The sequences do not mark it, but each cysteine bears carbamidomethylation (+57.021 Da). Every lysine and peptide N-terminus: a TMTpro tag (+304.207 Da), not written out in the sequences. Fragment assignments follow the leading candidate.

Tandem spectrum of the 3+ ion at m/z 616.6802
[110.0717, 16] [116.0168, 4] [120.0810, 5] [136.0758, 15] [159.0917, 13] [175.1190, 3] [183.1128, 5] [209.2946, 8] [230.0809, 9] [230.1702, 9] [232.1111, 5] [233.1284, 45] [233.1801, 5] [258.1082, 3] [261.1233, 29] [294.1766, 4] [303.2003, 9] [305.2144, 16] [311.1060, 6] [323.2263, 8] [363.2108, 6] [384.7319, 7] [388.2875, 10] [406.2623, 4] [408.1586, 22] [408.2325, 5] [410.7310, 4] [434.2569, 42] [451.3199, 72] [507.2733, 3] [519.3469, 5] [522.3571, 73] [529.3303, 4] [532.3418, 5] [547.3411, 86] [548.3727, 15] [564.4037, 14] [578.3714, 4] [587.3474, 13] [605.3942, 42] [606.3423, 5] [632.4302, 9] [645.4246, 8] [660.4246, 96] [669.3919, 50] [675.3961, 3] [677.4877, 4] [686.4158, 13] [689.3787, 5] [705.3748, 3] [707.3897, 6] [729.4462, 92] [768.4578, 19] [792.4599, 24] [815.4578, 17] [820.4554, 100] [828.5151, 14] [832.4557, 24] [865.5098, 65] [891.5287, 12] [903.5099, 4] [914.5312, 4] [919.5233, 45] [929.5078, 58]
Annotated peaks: 136.08 is immonium Y; 233.13 is int(PY-CO); 261.12 is int(PY); 305.21 is intact tag; 311.11 is int(YM[Oxidation]); 406.26 is a1; 408.16 is int(PYM[Oxidation]); 434.26 is b1; 451.32 is y1; 519.35 is a2; 522.36 is y2; 529.33 is b2-H2O; 547.34 is b2; 605.39 is y3-CH4SO; 632.43 is a3; 660.42 is b3; 669.39 is y3; 768.46 is y4-CH4SO; 792.46 is a4; 820.46 is b4; 832.46 is y4; 865.51 is y5-CH4SO; 891.53 is a5; 919.52 is b5; 929.51 is y5
Interpretation: ELICVPYM[Oxidation]AK
Est. probability: 55%
Other contenders: EIICVPYM[Oxidation]AK 40%
Observed mass: 1847.019 Da

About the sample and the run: Sample source (organism): Python bivittatus. Sample details: material: heart ventricle tissue; mixed: pooled feeding timepoints (TMT multiplex). Digestion of the proteins employed trypsin. Mass spectrometer used: Q Exactive HF-X. The peak lists were processed by MaxQuant, which moves fragments of known charge to their 1+ m/z.